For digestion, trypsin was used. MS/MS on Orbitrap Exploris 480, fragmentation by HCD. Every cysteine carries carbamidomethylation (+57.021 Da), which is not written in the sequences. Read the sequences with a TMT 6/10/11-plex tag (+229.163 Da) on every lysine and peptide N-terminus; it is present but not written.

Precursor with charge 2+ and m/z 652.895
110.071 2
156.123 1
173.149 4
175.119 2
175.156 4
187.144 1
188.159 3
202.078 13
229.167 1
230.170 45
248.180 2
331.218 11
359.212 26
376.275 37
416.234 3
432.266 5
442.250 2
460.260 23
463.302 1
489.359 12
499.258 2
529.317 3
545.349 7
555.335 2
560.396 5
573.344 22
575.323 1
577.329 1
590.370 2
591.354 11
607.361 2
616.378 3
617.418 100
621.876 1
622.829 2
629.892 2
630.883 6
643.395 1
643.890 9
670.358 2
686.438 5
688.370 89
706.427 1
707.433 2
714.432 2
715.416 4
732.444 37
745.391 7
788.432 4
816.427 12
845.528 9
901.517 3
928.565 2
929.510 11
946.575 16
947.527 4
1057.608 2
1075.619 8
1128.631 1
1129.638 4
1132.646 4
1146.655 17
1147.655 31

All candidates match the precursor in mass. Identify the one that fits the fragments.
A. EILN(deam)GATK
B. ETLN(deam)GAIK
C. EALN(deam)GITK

It is B, ETLN(deam)GAIK. The b and y ion matches total 4 for A, 14 for B and 4 for C.

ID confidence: 99%
Peak labels: 230.170 is tag ion | 331.218 is a1 | 359.212 is b1 | 376.275 is y1 | 432.266 is a2 | 442.250 is b2-H2O | 460.260 is b2 | 489.359 is y2 | 545.349 is a3 | 555.335 is b3-H2O | 560.396 is y3 | 573.344 is b3 | 617.418 is y4 | 643.890 is prec-H2O++ | 670.358 is b4-H2O | 688.370 is b4 | 715.416 is y5-NH3 | 732.444 is y5 | 745.391 is b5 | 788.432 is a6 | 816.427 is b6 | 845.528 is y6 | 901.517 is a7 | 928.565 is y7-H2O | 929.510 is b7 | 946.575 is y7